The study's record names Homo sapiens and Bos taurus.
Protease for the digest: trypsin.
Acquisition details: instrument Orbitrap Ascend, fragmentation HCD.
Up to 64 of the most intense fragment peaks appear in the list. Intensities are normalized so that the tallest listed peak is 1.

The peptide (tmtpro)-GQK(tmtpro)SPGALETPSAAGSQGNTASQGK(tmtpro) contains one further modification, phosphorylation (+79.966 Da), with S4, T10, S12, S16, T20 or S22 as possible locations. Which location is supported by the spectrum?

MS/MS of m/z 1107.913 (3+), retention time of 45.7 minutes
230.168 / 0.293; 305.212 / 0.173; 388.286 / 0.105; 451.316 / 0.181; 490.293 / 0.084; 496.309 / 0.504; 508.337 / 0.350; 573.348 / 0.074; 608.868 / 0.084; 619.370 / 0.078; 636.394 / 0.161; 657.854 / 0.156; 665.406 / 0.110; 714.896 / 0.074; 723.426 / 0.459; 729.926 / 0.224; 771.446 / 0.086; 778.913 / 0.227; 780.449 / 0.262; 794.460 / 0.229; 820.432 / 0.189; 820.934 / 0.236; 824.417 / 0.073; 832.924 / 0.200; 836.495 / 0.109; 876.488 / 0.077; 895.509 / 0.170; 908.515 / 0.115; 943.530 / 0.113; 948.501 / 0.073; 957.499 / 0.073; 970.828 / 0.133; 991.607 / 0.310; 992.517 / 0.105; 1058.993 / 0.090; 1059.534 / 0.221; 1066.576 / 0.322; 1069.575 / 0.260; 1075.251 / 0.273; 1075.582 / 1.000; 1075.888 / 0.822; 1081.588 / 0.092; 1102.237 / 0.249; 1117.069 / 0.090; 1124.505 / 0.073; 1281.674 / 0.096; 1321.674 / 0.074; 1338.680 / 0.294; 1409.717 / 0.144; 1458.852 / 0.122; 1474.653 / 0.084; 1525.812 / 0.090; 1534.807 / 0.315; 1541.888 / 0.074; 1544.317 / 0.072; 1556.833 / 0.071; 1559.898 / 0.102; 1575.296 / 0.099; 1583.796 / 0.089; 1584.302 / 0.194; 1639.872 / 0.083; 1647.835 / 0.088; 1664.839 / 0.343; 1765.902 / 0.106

The site that agrees with b7(2+) at 657.854, b9(2+) at 778.913 and y16 at 1765.902 is S4 and not T10. A modification at S4 accounts for b9(2+) at 778.913, y15(2+) at 832.924 and y15 at 1664.839, whereas one at S12 does not. Ion evidence (b9(2+) at 778.913, y11 at 1338.680 and y15 at 1664.839) fits S4, not S16. The modified site is S4, giving (tmtpro)-GQK(tmtpro)S(ph)PGALETPSAAGSQGNTASQGK(tmtpro).

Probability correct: 0.99
Interpreted peaks:
tag ion	305.212
y1	451.316
b2	490.293
b4-98(2+)	496.309
y2	508.337
b6-98(2+)	573.348
b7-98(2+)	608.868
y3-17	619.370
y3	636.394
b7(2+)	657.854
b8-98(2+)	665.406
y4	723.426
b9-98(2+)	729.926
b9(2+)	778.913
b10-98(2+)	780.449
y5	794.460
b10-18(2+)	820.432
b10-18(2+) 13C	820.934
y15-17(2+)	824.417
y15(2+)	832.924
y6	895.509
b14-98(2+)	943.530
b4-98	991.607
b14(2+)	992.517
y20-18(2+)	1059.534
y8	1066.576
precursor-98(3+)	1075.251
precursor-98(3+) 13C	1075.582
precursor-17(3+)	1102.237
y21(2+)	1117.069
y10	1281.674
y11	1338.680
y12	1409.717
b9-98	1458.852
b9	1556.833
b10-98	1559.898
b10-18	1639.872
y15	1664.839
y16	1765.902